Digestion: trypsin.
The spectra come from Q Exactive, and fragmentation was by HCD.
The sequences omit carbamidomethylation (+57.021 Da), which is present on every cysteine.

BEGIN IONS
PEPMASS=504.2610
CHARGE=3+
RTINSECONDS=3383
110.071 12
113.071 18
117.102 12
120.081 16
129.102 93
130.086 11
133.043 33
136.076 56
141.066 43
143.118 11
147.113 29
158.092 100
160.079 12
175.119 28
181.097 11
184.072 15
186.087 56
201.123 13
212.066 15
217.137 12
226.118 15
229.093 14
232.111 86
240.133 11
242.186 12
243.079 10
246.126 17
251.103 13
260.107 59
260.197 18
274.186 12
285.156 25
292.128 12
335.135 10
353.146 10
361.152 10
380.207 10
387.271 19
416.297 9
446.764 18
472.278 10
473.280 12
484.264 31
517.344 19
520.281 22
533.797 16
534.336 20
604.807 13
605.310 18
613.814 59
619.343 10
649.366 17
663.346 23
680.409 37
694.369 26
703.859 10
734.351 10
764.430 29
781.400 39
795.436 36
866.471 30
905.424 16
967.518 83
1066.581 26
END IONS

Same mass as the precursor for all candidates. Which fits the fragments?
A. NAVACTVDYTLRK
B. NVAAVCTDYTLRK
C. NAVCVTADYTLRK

C, namely NAVCVTADYTLRK. Matched b and y fragment ions: 9 for A, 7 for B and 14 for C.

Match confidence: high
Fragment annotation:
147.11  y1 +K
416.30  y3 +LR
517.34  y4 +T
680.41  y5 +Y
795.44  y6 +D
866.47  y7 +A
967.52  y8 +T
484.26  y8 2+
1066.58  y9 +V
533.80  y9 2+
613.81  y10 2+ +C
663.35  y11 2+ +V
186.09  b2 +NA
285.16  b3 +V
129.10  y1-H2O
130.09  y1-NH3
604.81  y10-H2O 2+
158.09  a2
201.12  internal VT
232.11  internal VC-CO
260.11  internal VC
361.15  internal CVT
133.04  C(cam) immonium
136.08  Y immonium
605.31  y10-H2O 2+ iso1